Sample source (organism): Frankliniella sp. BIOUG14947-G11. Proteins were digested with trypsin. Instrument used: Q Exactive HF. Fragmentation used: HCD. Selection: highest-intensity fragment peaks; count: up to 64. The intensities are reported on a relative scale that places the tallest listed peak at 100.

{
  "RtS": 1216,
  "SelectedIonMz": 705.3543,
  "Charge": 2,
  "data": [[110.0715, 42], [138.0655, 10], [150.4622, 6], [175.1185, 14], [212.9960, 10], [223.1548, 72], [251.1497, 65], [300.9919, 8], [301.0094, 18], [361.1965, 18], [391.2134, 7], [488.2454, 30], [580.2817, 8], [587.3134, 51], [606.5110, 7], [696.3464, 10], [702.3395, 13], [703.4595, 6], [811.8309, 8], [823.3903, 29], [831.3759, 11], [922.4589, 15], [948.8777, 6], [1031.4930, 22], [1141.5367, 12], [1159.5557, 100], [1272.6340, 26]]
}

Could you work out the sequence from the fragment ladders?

The precursor's neutral mass is 1408.694 Da, given m/z 705.3543 and charge 2+.

y series from the C-terminal end, starting value H2O + H+ (19.018):
y1 175.1185: +156.1007 = R
y(n) 488.2454: +313.1269 = unidentified residues
y(n) 587.3134: +99.0680 = V
y(n) 702.3395: +115.0261 = D
y(n) 831.3759: +129.0364 = E
y(n) 1031.4930: +200.1171 = a gap that could be L/I + S, or T + V
y(n) 1159.5557: +128.0627 = Q
y(n) 1272.6340: +113.0783 = L/I
Interval from the last y ion to the full peptide (MH+): 137.07 = H

b series, read from the N-terminus, starting from a proton (1.007):
b2 251.1497: +250.1424 = a gap that could be H + L/I
b(n) 823.3903: +572.2406 = unidentified residues
b(n) 922.4589: +99.0686 = V

Putting the steps together: HLQ<gap 200.1171>EDV<gap 313.1269>R. This is not a full sequence. L stands for leucine or isoleucine, which have the same mass.

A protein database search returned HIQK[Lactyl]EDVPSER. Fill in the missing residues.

Gap 200.1171 -> K[Lactyl] (200.116)
Gap 313.1269 -> PSE (313.127)
Calculated mass 1408.695 Da; observed 1408.694 Da.

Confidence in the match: fairly high, 90%
Fragment ions: 110.0715 [imm H]; 175.1185 [y1]; 223.1548 [a2]; 251.1497 [b2]; 361.1965 [b3-H2O]; 488.2454 [y4]; 580.2817 [y9^2]; 587.3134 [y5]; 696.3464 [prec-H2O^2]; 702.3395 [y6]; 823.3903 [b6]; 831.3759 [y7]; 922.4589 [b7]; 1031.4930 [y8]; 1141.5367 [y9-H2O]; 1159.5557 [y9]; 1272.6340 [y10]